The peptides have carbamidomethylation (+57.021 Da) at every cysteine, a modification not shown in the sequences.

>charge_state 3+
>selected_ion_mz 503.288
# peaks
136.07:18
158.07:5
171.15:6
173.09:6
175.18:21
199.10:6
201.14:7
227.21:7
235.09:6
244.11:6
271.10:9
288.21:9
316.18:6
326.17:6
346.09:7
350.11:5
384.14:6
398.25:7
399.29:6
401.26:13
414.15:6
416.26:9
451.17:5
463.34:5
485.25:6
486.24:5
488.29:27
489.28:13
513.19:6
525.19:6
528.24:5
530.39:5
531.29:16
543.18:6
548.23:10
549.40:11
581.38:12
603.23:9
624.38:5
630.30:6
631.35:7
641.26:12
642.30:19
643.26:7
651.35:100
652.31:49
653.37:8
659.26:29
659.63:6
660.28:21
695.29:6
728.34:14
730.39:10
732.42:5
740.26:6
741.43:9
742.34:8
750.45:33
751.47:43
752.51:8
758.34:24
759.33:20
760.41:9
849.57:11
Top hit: KSSLDQVVYSLIR
Confidence in the match: high
Modifications: none; Chemical formula: C67H114N18O21; Theoretical neutral mass: 1506.8406 Da; Share of listed intensity explained: 55%; Backbone bonds with an ion: 10 of 12; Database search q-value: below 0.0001; Observed mass: 1506.842 Da; Order not fixed by the main ion series: K1-S3
Labelled peaks:
651.35: y5+
652.31: y5+ M+1
750.45: y6+
659.26: b6+
488.29: y4+
758.34: b7+
175.18: y1+
642.30: b6-NH3+
136.07: Y immonium
531.29: b5+
401.26: y3+
849.57: y7+
288.21: y2+
416.26: b4+
271.10: y2-NH3+
603.23: y10++
201.14: y3++
398.25: b4-H2O+
643.26: b6-NH3+ M+1
326.17: y5++
199.10: b2-NH3+
158.07: y1-NH3+
732.42: y6-H2O+

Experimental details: The sample was sourced from Trichodesmium erythraeum IMS101. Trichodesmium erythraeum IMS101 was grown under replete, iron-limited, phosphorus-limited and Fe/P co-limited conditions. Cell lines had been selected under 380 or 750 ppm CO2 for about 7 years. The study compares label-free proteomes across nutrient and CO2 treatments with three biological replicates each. Sample details: strain: IMS101. Enzyme used for proteolysis: trypsin. MS/MS acquired on Orbitrap Fusion. The fragment scans are low resolution (about ±0.5 m/z).